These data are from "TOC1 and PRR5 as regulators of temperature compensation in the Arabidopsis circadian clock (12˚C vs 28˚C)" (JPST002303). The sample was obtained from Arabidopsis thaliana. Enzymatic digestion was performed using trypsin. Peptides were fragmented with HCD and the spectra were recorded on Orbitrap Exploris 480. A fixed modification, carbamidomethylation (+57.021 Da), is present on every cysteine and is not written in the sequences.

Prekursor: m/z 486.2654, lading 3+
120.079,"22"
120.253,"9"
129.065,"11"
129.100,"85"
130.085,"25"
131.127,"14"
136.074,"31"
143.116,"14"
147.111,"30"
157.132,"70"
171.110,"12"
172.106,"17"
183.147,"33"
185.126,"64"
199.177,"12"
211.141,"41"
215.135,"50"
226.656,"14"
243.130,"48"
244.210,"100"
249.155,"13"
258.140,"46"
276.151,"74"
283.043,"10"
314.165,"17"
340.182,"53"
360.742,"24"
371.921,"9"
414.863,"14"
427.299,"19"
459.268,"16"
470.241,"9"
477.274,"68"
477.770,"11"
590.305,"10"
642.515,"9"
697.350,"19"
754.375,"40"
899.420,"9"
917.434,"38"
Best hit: LALELYGPHTSQK, 90%
Mods: none; Calculated monoisotopic mass: 1455.7722 Da; Error: +1.5 ppm; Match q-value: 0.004
Annotated peaks: 129.100 y1-H2O, 130.085 y1-NH3, 136.074 Y immonium, 147.111 y1, 157.132 a2, 185.126 b2, 258.140 y2-NH3, 314.165 internal ALE, 697.350 y6, 754.375 y7, 899.420 y8-H2O, 917.434 y8